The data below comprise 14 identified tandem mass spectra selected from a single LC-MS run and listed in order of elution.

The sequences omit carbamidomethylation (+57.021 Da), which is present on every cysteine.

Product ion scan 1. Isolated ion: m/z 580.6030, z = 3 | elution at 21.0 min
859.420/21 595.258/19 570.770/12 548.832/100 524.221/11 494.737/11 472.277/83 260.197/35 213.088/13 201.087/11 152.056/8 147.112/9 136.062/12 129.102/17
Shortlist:
1) SNHNAAQSAGNTDPDLK, 0.90
Elemental formula: C69H110N24O29
Error: +0.1 ppm
Assignments: y(1)-H2O 129.102 | y(1) 147.112 | int DP 213.088 | y(2) 260.197 | y(4) 472.277 | b(5) 524.221 | b(6) 595.258 | y(8) 859.420

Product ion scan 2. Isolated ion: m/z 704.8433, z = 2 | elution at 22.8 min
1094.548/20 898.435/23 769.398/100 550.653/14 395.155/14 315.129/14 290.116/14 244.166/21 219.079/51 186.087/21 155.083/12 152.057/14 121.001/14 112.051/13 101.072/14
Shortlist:
1) QADPVEPSAPQNR, 0.90
Elemental formula: C58H93N19O22
Error: -1.6 ppm
Assignments: a(1) 101.072 | b(3) 315.129 | b(4)-NH3 395.155 | y(7) 769.398 | y(8) 898.435 | y(10) 1094.548

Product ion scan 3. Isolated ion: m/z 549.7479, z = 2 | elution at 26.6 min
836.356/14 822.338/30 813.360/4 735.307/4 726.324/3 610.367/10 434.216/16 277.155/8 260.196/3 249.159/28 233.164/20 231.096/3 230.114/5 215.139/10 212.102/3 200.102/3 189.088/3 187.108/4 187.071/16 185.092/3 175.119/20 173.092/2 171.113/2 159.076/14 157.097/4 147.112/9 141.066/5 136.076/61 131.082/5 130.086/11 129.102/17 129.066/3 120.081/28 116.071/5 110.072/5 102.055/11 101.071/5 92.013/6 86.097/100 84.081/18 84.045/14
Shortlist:
1) LYSGEDGMAR, 0.90
Elemental formula: C45H71N13O17S
Error: +0.1 ppm
Assignments: E-H2O immonium 84.045 | L/I immonium 86.097 | E immonium 102.055 | Y immonium 136.076 | int GE-CO 159.076 | y(1) 175.119 | int GE 187.071 | a(2) 249.159 | b(2) 277.155 | y(4) 434.216 | y(7) 735.307 | y(8) 822.338

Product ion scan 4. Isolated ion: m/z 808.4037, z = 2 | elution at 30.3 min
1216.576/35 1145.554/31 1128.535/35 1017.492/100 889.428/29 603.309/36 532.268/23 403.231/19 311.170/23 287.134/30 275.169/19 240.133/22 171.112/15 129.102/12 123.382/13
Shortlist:
1) LGSAAAQGASQAAEQAGK, 0.99
Elemental formula: C65H110N22O26
Error: -2.1 ppm
Assignments: y(1)-H2O 129.102 | b(2) 171.112 | b(3)-H2O 240.133 | y(3) 275.169 | int ASQ 287.134 | b(4)-H2O 311.170 | y(4) 403.231 | y(5) 532.268 | y(6) 603.309 | y(9) 889.428 | y(11) 1017.492 | y(12)-NH3 1128.535 | y(12) 1145.554 | y(13) 1216.576

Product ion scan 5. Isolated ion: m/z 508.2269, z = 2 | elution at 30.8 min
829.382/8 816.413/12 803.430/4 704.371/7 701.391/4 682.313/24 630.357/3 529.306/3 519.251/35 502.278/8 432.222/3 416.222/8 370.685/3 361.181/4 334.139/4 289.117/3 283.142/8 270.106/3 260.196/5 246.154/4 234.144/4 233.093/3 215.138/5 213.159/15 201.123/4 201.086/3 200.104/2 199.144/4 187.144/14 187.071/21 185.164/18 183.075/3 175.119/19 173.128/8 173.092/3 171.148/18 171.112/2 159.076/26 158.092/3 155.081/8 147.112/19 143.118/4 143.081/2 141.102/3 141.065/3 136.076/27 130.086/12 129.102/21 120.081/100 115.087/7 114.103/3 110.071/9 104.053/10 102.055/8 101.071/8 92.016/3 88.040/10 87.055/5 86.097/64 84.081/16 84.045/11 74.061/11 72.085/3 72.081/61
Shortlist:
1) DAFYSAGER, 0.99
Elemental formula: C44H62N12O16
Error: -1.4 ppm
Assignments: E-H2O immonium 84.045 | a(1) 88.040 | E immonium 102.055 | F immonium 120.081 | Y immonium 136.076 | y(1)-NH3 158.092 | a(2) 159.076 | y(1) 175.119 | b(2) 187.071 | b(3) 334.139 | y(3) 361.181 | y(4) 432.222 | y(5) 519.251 | y(6) 682.313 | y(7) 829.382

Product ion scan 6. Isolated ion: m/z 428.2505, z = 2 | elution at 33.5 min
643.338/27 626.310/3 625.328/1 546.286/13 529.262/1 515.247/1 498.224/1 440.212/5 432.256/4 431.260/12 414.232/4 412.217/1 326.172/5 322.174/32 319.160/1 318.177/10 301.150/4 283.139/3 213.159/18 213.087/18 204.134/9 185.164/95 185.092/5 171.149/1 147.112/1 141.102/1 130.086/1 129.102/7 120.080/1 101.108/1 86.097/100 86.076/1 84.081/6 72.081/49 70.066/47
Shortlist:
1) VIPDLNGK, 0.99
Elemental formula: C38H66N10O12
Error: +0.3 ppm
Assignments: P immonium 70.066 | V immonium 72.081 | K-NH3 immonium 84.081 | L/I immonium 86.097 | K immonium 101.108 | y(1)-H2O 129.102 | y(1)-NH3 130.086 | y(1) 147.112 | int PD-CO 185.092 | a(2) 185.164 | y(2) 204.134 | int PD 213.087 | b(2) 213.159 | y(3)-NH3 301.150 | y(3) 318.177 | y(6)++ 322.174 | int IPD 326.172 | y(4)-NH3 414.232 | y(4) 431.260 | int PDLN 440.212 | y(5)-NH3 529.262 | y(5) 546.286 | y(6)-H2O 625.328 | y(6)-NH3 626.310 | y(6) 643.338

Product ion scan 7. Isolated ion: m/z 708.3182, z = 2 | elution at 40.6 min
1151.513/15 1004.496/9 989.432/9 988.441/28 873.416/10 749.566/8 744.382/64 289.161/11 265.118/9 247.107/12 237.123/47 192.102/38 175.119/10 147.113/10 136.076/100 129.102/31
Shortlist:
1) YTYDEPMQVNR, 0.99
Elemental formula: C61H90N16O21S
Error: +2.2 ppm
Assignments: Y immonium 136.076 | y(1) 175.119 | a(2) 237.123 | b(2)-H2O 247.107 | b(2) 265.118 | y(2) 289.161 | y(6) 744.382 | y(7) 873.416 | y(8) 988.441 | y(9) 1151.513

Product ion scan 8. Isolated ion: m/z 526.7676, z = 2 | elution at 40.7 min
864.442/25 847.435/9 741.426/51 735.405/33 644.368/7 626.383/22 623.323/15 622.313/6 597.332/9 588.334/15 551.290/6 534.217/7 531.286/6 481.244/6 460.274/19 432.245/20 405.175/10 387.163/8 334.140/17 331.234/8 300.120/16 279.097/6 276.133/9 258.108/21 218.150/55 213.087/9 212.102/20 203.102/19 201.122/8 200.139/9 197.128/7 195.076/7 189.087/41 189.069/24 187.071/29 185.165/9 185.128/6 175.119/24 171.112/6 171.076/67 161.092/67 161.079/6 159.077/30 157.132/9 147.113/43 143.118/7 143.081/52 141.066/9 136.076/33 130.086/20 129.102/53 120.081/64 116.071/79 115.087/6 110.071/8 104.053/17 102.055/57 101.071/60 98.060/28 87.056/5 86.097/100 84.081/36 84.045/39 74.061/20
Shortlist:
1) STEFQELAK, 0.99
Elemental formula: C46H73N11O17
Error: +2.0 ppm
Assignments: T immonium 74.061 | E-H2O immonium 84.045 | K-NH3 immonium 84.081 | L/I immonium 86.097 | Q immonium 101.071 | E immonium 102.055 | F immonium 120.081 | y(1)-H2O 129.102 | y(1)-NH3 130.086 | y(1) 147.113 | a(2) 161.092 | b(2)-H2O 171.076 | b(2) 189.087 | y(2)-H2O 200.139 | y(2)-NH3 201.122 | y(2) 218.150 | b(3)-H2O 300.120 | y(3) 331.234 | int EFQ-H2O 387.163 | int EFQ 405.175 | y(4) 460.274 | int EFQE 534.217 | y(5) 588.334 | y(6) 735.405 | y(7) 864.442

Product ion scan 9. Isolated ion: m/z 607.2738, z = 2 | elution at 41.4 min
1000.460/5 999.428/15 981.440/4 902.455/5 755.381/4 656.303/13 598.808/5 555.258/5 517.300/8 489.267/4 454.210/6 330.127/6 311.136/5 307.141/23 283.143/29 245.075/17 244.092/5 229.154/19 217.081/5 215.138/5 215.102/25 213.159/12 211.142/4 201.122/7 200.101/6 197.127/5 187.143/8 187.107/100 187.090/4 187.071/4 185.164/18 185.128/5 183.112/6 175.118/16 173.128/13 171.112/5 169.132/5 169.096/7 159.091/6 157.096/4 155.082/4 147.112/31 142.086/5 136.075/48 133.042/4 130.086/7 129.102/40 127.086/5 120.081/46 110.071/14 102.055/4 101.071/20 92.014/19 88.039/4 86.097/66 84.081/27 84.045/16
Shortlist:
1) DVDEVTTFCK, 0.99
Elemental formula: C51H80N12O20S
Error: -0.2 ppm
Assignments: E-H2O immonium 84.045 | K-NH3 immonium 84.081 | a(1) 88.039 | E immonium 102.055 | F immonium 120.081 | y(1)-H2O 129.102 | y(1)-NH3 130.086 | C(cam) immonium 133.042 | y(1) 147.112 | a(2) 187.107 | b(2) 215.102 | y(2) 307.141 | b(3) 330.127 | y(3) 454.210 | y(4) 555.258 | y(5) 656.303 | y(6) 755.381 | y(8)-H2O 981.440 | y(8) 999.428

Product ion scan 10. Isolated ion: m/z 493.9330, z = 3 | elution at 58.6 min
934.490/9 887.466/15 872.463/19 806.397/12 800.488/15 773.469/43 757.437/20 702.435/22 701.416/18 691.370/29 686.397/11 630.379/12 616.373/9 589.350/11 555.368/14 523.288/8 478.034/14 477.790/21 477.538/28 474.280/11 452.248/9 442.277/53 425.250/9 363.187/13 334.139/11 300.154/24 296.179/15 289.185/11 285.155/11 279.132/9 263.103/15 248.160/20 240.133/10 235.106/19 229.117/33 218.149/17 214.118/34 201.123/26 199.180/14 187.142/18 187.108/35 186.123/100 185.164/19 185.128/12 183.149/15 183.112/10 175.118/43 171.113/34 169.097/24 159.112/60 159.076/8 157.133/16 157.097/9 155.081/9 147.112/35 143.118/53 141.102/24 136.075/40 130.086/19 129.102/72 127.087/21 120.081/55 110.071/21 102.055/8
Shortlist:
1) VADFIKDPAAYAAK, 0.99
Elemental formula: C69H106N16O20
Error: +0.2 ppm
Assignments: F immonium 120.081 | y(1)-H2O 129.102 | y(1)-NH3 130.086 | Y immonium 136.075 | a(2) 143.118 | y(1) 147.112 | b(2) 171.113 | y(2)-NH3 201.123 | y(2) 218.149 | int PAA 240.133 | y(3) 289.185 | int ADF 334.139 | y(4) 452.248 | y(5) 523.288 | y(7) 691.370 | y(8) 806.397 | y(9) 934.490
Likely interfering peptide: NVAILLDTK (2+, m/z 493.80): b(2) 214.118 | y(2) 248.160 | b(3) 285.155 | y(3) 363.187 | y(5) 589.350 | y(6) 702.435 | y(7) 773.469

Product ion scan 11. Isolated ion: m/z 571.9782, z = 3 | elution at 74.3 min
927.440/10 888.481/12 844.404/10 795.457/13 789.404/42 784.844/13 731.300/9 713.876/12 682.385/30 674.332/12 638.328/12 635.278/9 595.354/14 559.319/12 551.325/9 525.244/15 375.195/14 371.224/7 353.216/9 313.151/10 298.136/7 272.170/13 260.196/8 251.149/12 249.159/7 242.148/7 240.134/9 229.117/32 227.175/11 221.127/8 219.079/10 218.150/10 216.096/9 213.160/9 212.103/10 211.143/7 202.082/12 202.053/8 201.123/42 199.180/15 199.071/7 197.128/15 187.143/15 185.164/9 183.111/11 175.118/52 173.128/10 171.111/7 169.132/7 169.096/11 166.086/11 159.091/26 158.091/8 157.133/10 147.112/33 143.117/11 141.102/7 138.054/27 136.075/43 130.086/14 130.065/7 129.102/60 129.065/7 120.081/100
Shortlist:
1) TNTEFVQVLSPTHLK, 0.90
Elemental formula: C77H124N20O24
Error: +1.8 ppm
Assignments: F immonium 120.081 | y(1)-H2O 129.102 | y(1)-NH3 130.086 | y(1) 147.112 | b(2)-NH3 199.071 | b(2) 216.096 | y(2) 260.196 | y(5) 595.354 | y(6) 682.385

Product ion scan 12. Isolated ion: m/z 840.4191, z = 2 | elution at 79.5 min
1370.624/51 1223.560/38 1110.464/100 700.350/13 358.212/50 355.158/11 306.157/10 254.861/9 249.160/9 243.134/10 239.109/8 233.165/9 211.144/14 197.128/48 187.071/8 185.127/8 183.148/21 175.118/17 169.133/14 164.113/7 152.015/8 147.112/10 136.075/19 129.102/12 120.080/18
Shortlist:
1) VPIFLGSTDDVTEMR, 0.90
Elemental formula: C73H118N18O25S
Error: +0.0 ppm
Assignments: F immonium 120.080 | a(2) 169.133 | y(1) 175.118 | int PI-CO 183.148 | b(2) 197.128 | int PI 211.144 | y(2) 306.157 | int PIF 358.212 | y(10) 1110.464 | y(11) 1223.560 | y(12) 1370.624

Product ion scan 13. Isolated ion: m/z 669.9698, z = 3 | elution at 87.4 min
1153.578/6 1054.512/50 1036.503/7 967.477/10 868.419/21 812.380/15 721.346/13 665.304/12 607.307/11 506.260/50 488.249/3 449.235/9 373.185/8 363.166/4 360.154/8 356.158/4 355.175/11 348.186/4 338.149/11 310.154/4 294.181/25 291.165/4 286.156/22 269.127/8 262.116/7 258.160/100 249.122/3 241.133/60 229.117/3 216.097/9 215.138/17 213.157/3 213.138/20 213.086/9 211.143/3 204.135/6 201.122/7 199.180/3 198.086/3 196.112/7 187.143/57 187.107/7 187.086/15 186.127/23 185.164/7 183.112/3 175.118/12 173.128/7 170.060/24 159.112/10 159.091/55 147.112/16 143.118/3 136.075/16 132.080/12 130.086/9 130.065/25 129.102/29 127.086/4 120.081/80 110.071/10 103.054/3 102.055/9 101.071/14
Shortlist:
1) TIGGGDDAFNTFFSETGSGK, 0.90
Elemental formula: C87H126N22O33
Error: +0.9 ppm
Assignments: E immonium 102.055 | F immonium 120.081 | y(1)-H2O 129.102 | y(1)-NH3 130.086 | y(1) 147.112 | y(2)-NH3 187.107 | a(2) 187.143 | y(2) 204.135 | b(2) 215.138 | y(3) 291.165 | y(4) 348.186 | int FNT 363.166 | y(5) 449.235 | y(7) 665.304 | y(8) 812.380
Likely interfering peptide: WVSVFNTPDFK (2+, m/z 670.34): b(2) 286.156 | y(2) 294.181 | b(3) 373.185 | y(4) 506.260 | y(5) 607.307 | y(6) 721.346 | y(7) 868.419 | y(9) 1054.512 | y(10) 1153.578

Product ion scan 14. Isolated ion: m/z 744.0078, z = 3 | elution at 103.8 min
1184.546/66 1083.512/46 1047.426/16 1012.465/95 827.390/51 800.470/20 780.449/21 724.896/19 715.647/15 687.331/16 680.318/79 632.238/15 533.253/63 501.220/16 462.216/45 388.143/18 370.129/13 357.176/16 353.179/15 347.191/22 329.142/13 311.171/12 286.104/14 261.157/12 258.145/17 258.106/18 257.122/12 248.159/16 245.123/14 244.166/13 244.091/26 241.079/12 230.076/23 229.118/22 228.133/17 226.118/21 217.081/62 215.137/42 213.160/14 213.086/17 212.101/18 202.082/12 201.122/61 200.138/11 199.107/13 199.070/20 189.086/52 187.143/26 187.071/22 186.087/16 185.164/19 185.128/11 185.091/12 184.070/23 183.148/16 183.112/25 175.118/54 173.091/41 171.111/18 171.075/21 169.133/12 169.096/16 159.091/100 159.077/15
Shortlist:
1) DTSEAGAWEVTAGQFFADAEK, 0.90
Elemental formula: C98H140N24O36
Error: +6.9 ppm
Assignments: int AD-CO 159.077 | W immonium 159.091 | int TA 173.091 | int VT-H2O 183.112 | int GQ 186.087 | int AD 187.071 | a(2) 189.086 | b(2)-H2O 199.070 | int VT 201.122 | b(2) 217.081 | int EV 229.118 | int AGQ 257.122 | int EAG 258.106 | y(2)-H2O 258.145 | b(3)-H2O 286.104 | int EAGA 329.142 | y(3) 347.191 | y(4) 462.216 | y(5) 533.253 | y(6) 680.318 | y(7) 827.390 | y(9) 1012.465 | y(10) 1083.512 | y(11) 1184.546

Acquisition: Source species: Phaeocystis antarctica. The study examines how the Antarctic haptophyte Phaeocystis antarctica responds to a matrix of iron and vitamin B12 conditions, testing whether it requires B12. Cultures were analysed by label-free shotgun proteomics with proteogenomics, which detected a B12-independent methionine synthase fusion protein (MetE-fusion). Tryptic digests of culture proteins; trap and C18 reverse-phase nano-LC (140 min gradient) on a Q Exactive Orbitrap, data-dependent top-10 MS2, label-free. The sample was digested using trypsin. Instrument used: Q Exactive.